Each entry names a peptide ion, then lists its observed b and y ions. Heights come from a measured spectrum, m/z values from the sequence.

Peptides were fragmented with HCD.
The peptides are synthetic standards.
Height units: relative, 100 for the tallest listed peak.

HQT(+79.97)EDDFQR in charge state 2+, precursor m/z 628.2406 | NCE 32
175.119 19 y1
266.125 100 b2
303.178 7 y2
447.139 8 b3
450.246 52 y3
559.711 3 y8++
565.273 33 y4
576.181 4 b4
680.300 26 y5
691.208 7 b5
806.235 16 b6
809.342 58 y6
953.304 3 b7
990.356 8 y7
1118.415 4 y8

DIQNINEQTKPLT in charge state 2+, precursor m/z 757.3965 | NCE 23
120.066 2 y1
229.118 17 b2
233.150 2 y2
330.202 100 y3
357.177 32 b3
458.297 30 y4
471.220 39 b4
559.345 19 y5
584.304 59 b5
592.799 4 b10++
641.325 12 b11++
643.341 54 y11++
687.404 15 y6
697.867 13 b12++
698.347 12 b6
699.883 2 y12++
816.446 15 y7
827.389 16 b7
930.489 79 y8
955.448 11 b8
1043.573 15 y9
1056.496 20 b9
1157.616 32 y10
1184.591 17 b10
1285.675 4 y11

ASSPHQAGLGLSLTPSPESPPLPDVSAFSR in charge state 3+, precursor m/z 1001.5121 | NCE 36
175.119 7 y1
262.151 4 y2
409.219 5 y3
439.722 14 y8++
496.264 5 y9++
510.267 3 b11++
544.790 6 y10++
553.783 4 b12++
567.289 15 y5
593.317 100 y11++
608.279 22 b6
660.849 2 b14++
666.357 64 y6
679.316 19 b7
736.337 14 b8
749.880 3 y14++
781.384 9 y7
849.421 18 b9
878.437 91 y8
906.443 24 b10
991.521 18 y9
1019.527 16 b11
1088.573 80 y10
1106.559 16 b12
1185.626 90 y11
1219.643 8 b13
1272.658 30 y12
1320.691 7 b14
1401.701 5 y13
1498.754 23 y14
1585.786 4 y15
1682.838 24 y16

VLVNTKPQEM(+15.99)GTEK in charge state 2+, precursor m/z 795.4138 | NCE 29
147.113 9 y1
213.160 72 b2
276.155 4 y2
312.228 14 b3
377.203 3 y3
426.271 5 b4
434.225 8 y4
468.211 3 y8++
527.319 9 b5
532.258 4 y9++
581.260 8 y5
582.782 5 y10++
639.803 19 y11++
655.414 4 b6
657.840 4 b12++
689.338 29 y12++
710.303 5 y6
745.880 13 y13++
838.361 2 y7
935.414 100 y8
1009.568 2 b9
1063.509 16 y9
1164.557 12 y10
1278.599 16 y11
1314.672 3 b12
1377.668 7 y12
1443.715 1 b13

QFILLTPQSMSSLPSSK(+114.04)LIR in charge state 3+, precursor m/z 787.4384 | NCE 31
175.119 4 y1
276.134 14 b2
288.203 2 y2
389.218 14 b3
401.287 1 y3
457.775 29 y7++
502.302 6 b4
514.317 3 y8++
601.349 1 y10++
615.386 4 b5
643.425 2 y4
716.434 8 b6
730.457 3 y5
774.414 1 y13++
817.489 6 y6
822.941 44 y14++
873.464 20 y15++
914.542 100 y7
930.006 3 y16++
941.545 1 b8
986.548 3 y17++
1027.626 7 y8
1114.658 10 y9
1201.690 13 y10
1332.730 3 y11
1419.762 6 y12
1644.874 2 y14

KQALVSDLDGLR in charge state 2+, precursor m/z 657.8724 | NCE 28
175.119 11 y1
257.161 14 b2
328.198 13 b3
345.224 48 y3
441.282 16 b4
460.251 6 y4
540.350 22 b5
573.336 27 y5
593.825 9 y11++
627.382 2 b6
688.362 12 y6
742.409 10 b7
775.394 83 y7
874.463 64 y8
970.520 15 b9
987.547 37 y9
1058.584 100 y10
1140.626 2 b11
1186.643 36 y11

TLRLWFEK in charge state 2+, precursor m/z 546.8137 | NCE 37
147.113 82 y1
215.139 11 b2
276.155 27 y2
335.705 10 b5++
371.240 40 b3
409.240 3 b6++
423.224 17 y3
484.324 27 b4
496.290 5 y7++
609.303 6 y4
670.404 100 b5
722.387 5 y5
817.472 80 b6
878.488 13 y6
946.515 56 b7
991.572 4 y7

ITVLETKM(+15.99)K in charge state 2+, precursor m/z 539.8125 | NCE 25
147.113 13 y1
215.139 70 b2
294.148 13 y2
314.207 22 b3
383.212 10 y6++
422.243 8 y3
427.292 8 b4
432.747 100 y7++
483.270 99 y8++
523.291 29 y4
556.334 5 b5
652.333 63 y5
657.382 2 b6
765.417 92 y6
785.477 4 b7
864.486 99 y7
932.512 6 b8
965.534 25 y8

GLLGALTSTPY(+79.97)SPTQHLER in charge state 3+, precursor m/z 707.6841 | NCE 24
171.113 12 b2
175.119 3 y1
284.197 10 b3
341.218 6 b4
412.255 26 b5
484.251 1 y8++
525.340 17 b6
554.305 3 y4
626.387 9 b7
654.293 100 y10++
682.363 1 y5
704.816 43 y11++
713.419 2 b8
748.332 46 y12++
798.856 96 y13++
814.467 1 b9
855.398 63 y14++
880.464 6 y7
890.917 14 y15++
919.428 61 y16++
967.496 6 y8
975.970 13 y17++
1210.525 1 y9
1307.578 16 y10

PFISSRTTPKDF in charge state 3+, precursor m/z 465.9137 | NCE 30
166.086 50 y1
245.128 55 b2
281.113 32 y2
358.213 5 b3
395.216 2 b7++
409.208 4 y3
445.245 2 b4
445.740 8 b8++
476.248 3 y8++
494.267 24 b9++
506.261 21 y4
519.764 30 y9++
558.314 15 b10++
576.306 100 y10++
607.309 5 y5
615.828 21 b11++
649.841 59 y11++
890.473 7 b8
951.489 2 y8
987.526 5 b9
1038.521 19 y9
1151.605 2 y10

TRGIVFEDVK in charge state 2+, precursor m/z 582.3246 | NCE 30
147.113 28 y1
246.181 63 y2
258.156 2 b2
361.208 7 y3
402.224 2 b7++
428.262 2 b4
459.738 4 b8++
490.251 3 y4
527.330 9 b5
637.319 3 y5
674.398 6 b6
736.388 2 y6
803.441 9 b7
906.493 4 y8
918.468 100 b8
1017.536 18 b9

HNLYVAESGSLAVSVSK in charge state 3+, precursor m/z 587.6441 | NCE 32
147.113 22 y1
234.145 33 y2
252.109 18 b2
264.632 2 b4++
314.166 8 b5++
333.213 12 y3
349.685 10 b6++
352.221 2 y7++
365.193 25 b3
414.206 12 b7++
420.245 42 y4
457.722 4 b8++
519.314 50 y5
528.257 63 b4
529.749 2 b10++
567.804 2 y12++
590.351 100 y6
627.325 90 b5
698.362 72 b6
703.435 33 y7
790.467 22 y8
827.405 38 b7
847.488 40 y9
914.437 4 b8
934.520 34 y10
971.458 5 b9
1058.490 12 b10
1063.563 6 y11
1134.600 4 y12
1242.611 2 b12